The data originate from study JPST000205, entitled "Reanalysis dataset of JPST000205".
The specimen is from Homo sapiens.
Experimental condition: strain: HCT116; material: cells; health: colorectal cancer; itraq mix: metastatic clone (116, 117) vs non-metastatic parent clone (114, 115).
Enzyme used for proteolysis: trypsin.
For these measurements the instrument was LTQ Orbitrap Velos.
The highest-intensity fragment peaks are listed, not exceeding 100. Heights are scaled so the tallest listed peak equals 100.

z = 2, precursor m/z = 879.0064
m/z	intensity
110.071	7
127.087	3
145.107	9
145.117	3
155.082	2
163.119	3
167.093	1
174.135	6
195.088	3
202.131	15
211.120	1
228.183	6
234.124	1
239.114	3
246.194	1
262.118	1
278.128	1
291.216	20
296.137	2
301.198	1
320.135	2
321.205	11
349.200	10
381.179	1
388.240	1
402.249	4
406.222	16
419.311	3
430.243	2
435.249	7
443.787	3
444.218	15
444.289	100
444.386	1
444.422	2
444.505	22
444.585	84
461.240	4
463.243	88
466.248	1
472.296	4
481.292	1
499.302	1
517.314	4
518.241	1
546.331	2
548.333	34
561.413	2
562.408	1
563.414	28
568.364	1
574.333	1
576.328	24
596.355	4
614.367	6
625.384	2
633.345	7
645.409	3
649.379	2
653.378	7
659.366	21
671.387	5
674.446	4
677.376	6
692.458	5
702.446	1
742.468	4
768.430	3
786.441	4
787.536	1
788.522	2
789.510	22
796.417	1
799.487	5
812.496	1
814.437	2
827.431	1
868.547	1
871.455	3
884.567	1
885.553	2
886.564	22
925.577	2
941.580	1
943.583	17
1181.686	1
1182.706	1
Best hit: (itraq4)-GFGGITHGPPEK(itraq4)K(itraq4)
Certainty: firm
Calculated monoisotopic mass: 1755.9997 Da
Error: -0.8 ppm
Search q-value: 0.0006
Species: Homo sapiens
Peak identities:
291.216	y(1) +K(itraq4)
563.414	y(2) +K(itraq4)
692.458	y(3) +E
789.510	y(4) +P
886.564	y(5) +P
943.583	y(6) +G
472.296	y(6)(2+)
1181.686	y(8) +TH
202.131	b(1) +(itraq4)-G
349.200	b(2) +F
406.222	b(3) +G
463.243	b(4) +G
576.328	b(5) +I
677.376	b(6) +T
814.437	b(7) +H
871.455	b(8) +G
674.446	y(3)-H2O
868.547	y(5)-H2O
925.577	y(6)-H2O
659.366	b(6)-H2O
174.135	a(1)
321.205	a(2)
435.249	a(4)
548.333	a(5)
649.379	a(6)
786.441	a(7)
127.087	internal GP-CO
155.082	internal GP
167.093	internal HG-CO
195.088	internal HG
211.120	internal TH-CO
239.114	internal TH
262.118	internal FGG
278.128	internal THG-H2O
296.137	internal THG
381.179	internal GPPE
402.249	internal EK(itraq4)
481.292	internal PEK(itraq4)-H2O
499.302	internal PEK(itraq4)
596.355	internal PPEK(itraq4)
110.071	imm(H)
145.107	intact tag
1182.706	y(8) 13C